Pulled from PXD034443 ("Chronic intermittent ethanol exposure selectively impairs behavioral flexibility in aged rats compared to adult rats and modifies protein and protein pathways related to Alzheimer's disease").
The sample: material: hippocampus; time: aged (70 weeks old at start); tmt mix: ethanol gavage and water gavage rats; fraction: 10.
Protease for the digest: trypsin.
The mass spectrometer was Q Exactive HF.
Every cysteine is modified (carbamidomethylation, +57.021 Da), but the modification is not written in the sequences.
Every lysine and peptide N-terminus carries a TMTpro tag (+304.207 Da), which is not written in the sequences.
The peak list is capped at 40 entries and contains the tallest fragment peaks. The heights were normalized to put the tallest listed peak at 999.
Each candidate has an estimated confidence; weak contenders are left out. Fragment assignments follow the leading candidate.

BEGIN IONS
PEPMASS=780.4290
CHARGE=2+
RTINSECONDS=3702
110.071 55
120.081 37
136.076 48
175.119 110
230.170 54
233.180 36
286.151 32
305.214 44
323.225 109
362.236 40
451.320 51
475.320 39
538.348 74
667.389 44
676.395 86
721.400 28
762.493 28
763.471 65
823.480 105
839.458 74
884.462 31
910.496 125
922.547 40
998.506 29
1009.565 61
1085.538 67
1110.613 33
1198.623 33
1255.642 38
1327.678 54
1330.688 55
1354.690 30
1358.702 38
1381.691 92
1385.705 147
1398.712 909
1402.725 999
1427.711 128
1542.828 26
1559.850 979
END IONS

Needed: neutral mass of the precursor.
Result 1558.843 Da; calc: (m/z − 1.00728) × 2.

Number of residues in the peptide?
11 residues in total.

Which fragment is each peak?
- 175.119: y1
- 721.400: y6
- 884.462: y7
- 998.506: y8
- 1085.538: y9
- 1198.623: y10
- 362.236: b1
- 475.320: b2
- 676.395: b4
- 839.458: b5
- 910.496: b6
- 1009.565: b7
- 1110.613: b8
- 286.151: y2-NH3
- 1559.850: prec
- 120.081: F immonium
- 136.076: Y immonium
- 305.214: tag ion

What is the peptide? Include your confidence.
GLSNYAVTFQR
Confidence in the match: 0.99
Runners-up: n/a